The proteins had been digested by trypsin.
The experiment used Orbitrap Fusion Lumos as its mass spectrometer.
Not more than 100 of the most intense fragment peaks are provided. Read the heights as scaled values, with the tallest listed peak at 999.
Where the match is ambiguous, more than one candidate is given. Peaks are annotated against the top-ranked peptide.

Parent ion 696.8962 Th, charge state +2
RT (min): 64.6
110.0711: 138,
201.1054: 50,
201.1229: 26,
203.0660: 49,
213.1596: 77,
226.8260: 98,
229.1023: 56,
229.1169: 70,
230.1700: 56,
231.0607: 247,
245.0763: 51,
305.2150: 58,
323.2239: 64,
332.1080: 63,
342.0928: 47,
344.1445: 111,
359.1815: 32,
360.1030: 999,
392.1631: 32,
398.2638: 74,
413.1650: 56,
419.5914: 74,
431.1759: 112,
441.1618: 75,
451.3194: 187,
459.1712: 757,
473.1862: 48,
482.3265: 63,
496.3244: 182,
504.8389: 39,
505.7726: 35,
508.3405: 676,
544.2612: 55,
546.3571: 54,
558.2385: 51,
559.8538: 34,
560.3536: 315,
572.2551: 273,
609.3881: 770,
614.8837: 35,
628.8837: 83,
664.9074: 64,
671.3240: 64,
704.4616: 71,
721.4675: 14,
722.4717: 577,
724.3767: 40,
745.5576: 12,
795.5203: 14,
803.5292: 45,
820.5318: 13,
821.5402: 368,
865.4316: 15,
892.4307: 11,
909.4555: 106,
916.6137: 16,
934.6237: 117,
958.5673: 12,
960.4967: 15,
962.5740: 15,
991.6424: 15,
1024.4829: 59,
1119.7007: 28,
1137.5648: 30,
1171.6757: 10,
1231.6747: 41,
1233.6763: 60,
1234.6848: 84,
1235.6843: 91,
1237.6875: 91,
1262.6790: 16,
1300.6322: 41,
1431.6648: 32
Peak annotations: 201.12 -> int(EV-CO); 203.07 -> a2; 213.16 -> int(VI); 229.12 -> int(EV); 231.06 -> b2; 245.08 -> int(DE); 305.22 -> intact tag; 332.11 -> a3; 342.09 -> b3-H2O; 344.14 -> int(DEV); 360.10 -> b3; 431.18 -> a4; 441.16 -> b4-H2O; 451.32 -> y1; 459.17 -> b4; 508.34 -> y2; 544.26 -> a5; 572.26 -> b5; 609.39 -> y3; 671.32 -> b6; 704.46 -> y4-H2O; 722.47 -> y4; 803.53 -> y5-H2O; 821.54 -> y5; 916.61 -> y6-H2O; 934.62 -> y6
What it could be:
1. DDEVIVLTGK(tmtpro): 99%
Monoisotopic mass: 1391.7833 Da | Precursor error: -3.9 ppm | Matched intensity: 70% | Measured neutral mass: 1391.778 Da